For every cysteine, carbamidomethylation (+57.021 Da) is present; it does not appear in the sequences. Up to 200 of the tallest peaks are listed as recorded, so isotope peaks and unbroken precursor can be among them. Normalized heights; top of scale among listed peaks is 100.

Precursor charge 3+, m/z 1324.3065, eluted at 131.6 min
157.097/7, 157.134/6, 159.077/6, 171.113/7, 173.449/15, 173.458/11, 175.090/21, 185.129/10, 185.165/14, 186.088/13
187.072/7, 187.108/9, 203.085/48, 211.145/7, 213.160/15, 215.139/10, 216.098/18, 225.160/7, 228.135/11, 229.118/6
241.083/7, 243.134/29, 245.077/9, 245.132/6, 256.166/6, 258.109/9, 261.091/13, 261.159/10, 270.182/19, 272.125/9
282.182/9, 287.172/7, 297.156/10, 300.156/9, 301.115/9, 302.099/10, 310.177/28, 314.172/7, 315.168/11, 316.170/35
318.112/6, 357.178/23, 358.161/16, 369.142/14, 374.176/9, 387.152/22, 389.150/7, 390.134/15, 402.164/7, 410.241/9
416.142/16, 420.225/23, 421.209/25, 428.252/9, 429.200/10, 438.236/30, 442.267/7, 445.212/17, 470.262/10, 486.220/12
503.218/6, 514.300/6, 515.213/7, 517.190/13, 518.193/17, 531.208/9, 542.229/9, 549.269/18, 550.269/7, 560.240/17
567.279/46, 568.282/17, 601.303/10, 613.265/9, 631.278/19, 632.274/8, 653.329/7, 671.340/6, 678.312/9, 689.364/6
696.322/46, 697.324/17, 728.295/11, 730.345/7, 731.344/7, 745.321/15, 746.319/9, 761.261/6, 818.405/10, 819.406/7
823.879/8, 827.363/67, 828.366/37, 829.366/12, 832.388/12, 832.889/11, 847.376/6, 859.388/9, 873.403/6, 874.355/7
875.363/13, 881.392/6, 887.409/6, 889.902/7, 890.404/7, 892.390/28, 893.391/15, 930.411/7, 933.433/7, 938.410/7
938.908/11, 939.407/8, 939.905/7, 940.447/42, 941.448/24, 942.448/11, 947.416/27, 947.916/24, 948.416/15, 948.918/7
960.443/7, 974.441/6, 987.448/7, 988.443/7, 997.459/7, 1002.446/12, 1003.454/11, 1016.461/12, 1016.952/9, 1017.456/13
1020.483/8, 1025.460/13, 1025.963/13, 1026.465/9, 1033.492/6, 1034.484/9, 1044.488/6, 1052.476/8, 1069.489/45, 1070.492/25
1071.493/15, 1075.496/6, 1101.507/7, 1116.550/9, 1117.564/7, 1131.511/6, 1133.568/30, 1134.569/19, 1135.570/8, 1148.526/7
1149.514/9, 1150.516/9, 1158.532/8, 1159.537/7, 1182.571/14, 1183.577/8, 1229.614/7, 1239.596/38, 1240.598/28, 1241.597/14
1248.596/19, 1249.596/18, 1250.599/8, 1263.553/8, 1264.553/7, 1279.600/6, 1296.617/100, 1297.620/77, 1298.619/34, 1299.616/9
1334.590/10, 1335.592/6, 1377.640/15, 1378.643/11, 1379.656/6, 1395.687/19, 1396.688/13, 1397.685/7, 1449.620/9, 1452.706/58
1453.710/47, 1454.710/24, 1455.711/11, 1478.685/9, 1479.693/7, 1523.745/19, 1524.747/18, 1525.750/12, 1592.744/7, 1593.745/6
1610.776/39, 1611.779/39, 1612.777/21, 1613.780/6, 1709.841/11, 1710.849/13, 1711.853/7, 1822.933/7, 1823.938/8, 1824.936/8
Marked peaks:
mz,ion
310.177,y2
438.236,y3
567.279,y4
696.322,y5
827.363,y6
940.447,y7
1069.489,y8
1182.571,y9
1239.596,y10
1296.617,y11
1395.687,y12
1452.706,y13
1523.745,y14
1610.776,y15
1709.841,y16
1822.933,y17
203.085,b2
316.170,b3
445.212,b4
560.240,b5
631.278,b6
745.321,b7
892.390,b8
1020.483,b9
1133.568,b10
1248.596,b11
1377.640,b12
1478.685,b13
1592.744,b14
832.388,b15++
889.902,b16++
947.416,b17++
1025.460,b19++
420.225,y3-H2O
421.209,y3-NH3
549.269,y4-H2O
678.312,y5-H2O
1279.600,y11-NH3
542.229,b5-H2O
613.265,b6-H2O
728.295,b7-NH3
875.363,b8-NH3
1116.550,b10-NH3
823.879,b15-NH3++
881.392,b16-NH3++
938.410,b17-H2O++
938.908,b17-NH3++
1016.461,b19-H2O++
175.090,a2
157.097,int. VG
157.134,int. AL-CO
159.077,int. SA
171.113,int. GI
185.129,int. AL
185.165,int. VL-CO
186.088,int. AN
187.072,int. DA
187.108,int. VS
213.160,int. VL
215.139,int. LE-CO
216.098,int. TN
228.135,int. AGV
229.118,int. ID
243.134,int. LE
245.077,int. ED
245.132,int. IM
256.166,int. VGV
258.109,int. EQ
261.091,int. ME
270.182,int. GVL
272.125,int. DVG
300.156,int. GIE
301.115,int. DAN
302.099,int. ADD
314.172,int. ALE
315.168,int. VSAG
357.178,int. GGIE
358.161,int. LED
369.142,int. EEQ-H2O
374.176,int. EIM
387.152,int. EEQ
390.134,int. MEE
402.164,int. TNAD
416.142,int. NADD
429.200,int. ALED
503.218,int. EIME
518.193,int. MEEQ
550.269,y4-H2O 13C
568.282,y4 13C
697.324,y5 13C
746.319,b7 13C
828.366,y6 13C
829.366,y6 13C2
832.889,b15++ 13C
890.404,b16++ 13C
893.391,b8 13C
939.407,b17-NH3++ 13C
939.905,b17-NH3++ 13C2
941.448,y7 13C
942.448,y7 13C2
947.916,b17++ 13C
948.416,b17++ 13C2
948.918,b17++ 13C3
1025.963,b19++ 13C
1026.465,b19++ 13C2
1070.492,y8 13C
1071.493,y8 13C2
1134.569,b10 13C
1135.570,b10 13C2
1183.577,y9 13C
1240.598,y10 13C
1241.597,y10 13C2
1249.596,b11 13C
1250.599,b11 13C2
1297.620,y11 13C
1298.619,y11 13C2
1299.616,y11 13C3
1378.643,b12 13C
1379.656,b12 13C2
1396.688,y12 13C
1397.685,y12 13C2
1453.710,y13 13C
1454.710,y13 13C2
1455.711,y13 13C3
1479.693,b13 13C
1524.747,y14 13C
1525.750,y14 13C2
1593.745,b14 13C
1611.779,y15 13C
1612.777,y15 13C2
1613.780,y15 13C3
1710.849,y16 13C
1711.853,y16 13C2
1823.938,y17 13C
1824.936,y17 13C2
Top candidate: MALEDANFKIDETNADDVGVLVSAGVGGIEIMEEQYK, confident, 99%
Mods: none | Precursor error: +2.8 ppm | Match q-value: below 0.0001 | Protein: 3-oxoacyl-[acyl-carrier-protein] synthase 2 (fabF, D5RC74) | Position in protein: 83-119 | Protein's organism: Fusobacterium nucleatum | Observed mass: 3969.898 Da | Residues the ladder does not order: M1-A2, V18-G19, Y36-K37

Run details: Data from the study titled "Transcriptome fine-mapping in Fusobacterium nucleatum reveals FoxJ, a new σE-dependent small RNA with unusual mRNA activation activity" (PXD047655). The biological material was derived from Fusobacterium nucleatum subsp. nucleatum ATCC 23726. The sample: strain: ATCC 23726; material: cells; genome: NZ_CP028109.1. Digestion was done with trypsin. The measurements used Orbitrap Fusion as the mass spectrometer and HCD for fragmentation.